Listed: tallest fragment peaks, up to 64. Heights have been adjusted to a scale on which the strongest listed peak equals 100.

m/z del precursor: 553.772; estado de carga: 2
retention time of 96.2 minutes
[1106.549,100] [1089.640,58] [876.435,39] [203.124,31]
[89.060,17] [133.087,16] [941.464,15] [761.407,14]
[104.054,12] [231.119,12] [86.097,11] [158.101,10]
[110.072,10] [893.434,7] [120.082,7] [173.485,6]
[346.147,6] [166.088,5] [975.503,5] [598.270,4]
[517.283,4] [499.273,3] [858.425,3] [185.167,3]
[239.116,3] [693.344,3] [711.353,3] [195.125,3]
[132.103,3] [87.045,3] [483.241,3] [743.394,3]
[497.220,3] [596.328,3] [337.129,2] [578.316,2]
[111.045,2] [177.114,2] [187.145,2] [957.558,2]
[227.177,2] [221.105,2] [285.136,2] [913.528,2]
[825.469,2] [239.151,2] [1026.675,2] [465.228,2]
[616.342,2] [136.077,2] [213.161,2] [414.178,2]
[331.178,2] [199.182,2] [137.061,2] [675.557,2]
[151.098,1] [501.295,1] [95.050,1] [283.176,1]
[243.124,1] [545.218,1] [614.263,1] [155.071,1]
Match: MVDPFHTLF (very high, 99%)
PTMs: none
Calculated monoisotopic mass: 1105.5267 Da
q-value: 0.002
From protein: Geranylgeranyl transferase type-2 subunit beta (RABGGTB, P53611)
Position in protein: 285-293
Protein's organism: Homo sapiens
Observed mass: 1105.529 Da
Stretches of unproven order: P4-F5, H6-L8
Fragment annotation: L/I immonium 86.097, M immonium 104.054, H immonium 110.072, F immonium 120.082, y1 166.088, a2 203.124, b2 231.119, b3 346.147, int PFHT 483.241, int DPFH 497.220, y4-H2O 499.273, y4 517.283, int PFHTL 596.328, y6-H2O 743.394, y6 761.407, y7-H2O 858.425, y7 876.435, b8 941.464, y8 975.503, p 1106.549

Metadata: The sample originates from Homo sapiens. Sample conditions: run type: fraction series; strain: SK-N-MC expressing HLA-A*02:01; material: cells; health: Ewing sarcoma; treatment: untreated; extract: HLA class I peptides (bb7.2 immunoprecipitation); fraction: 2. The analysis was done without digesting the sample with a protease. Mass spectrometer: Orbitrap Fusion.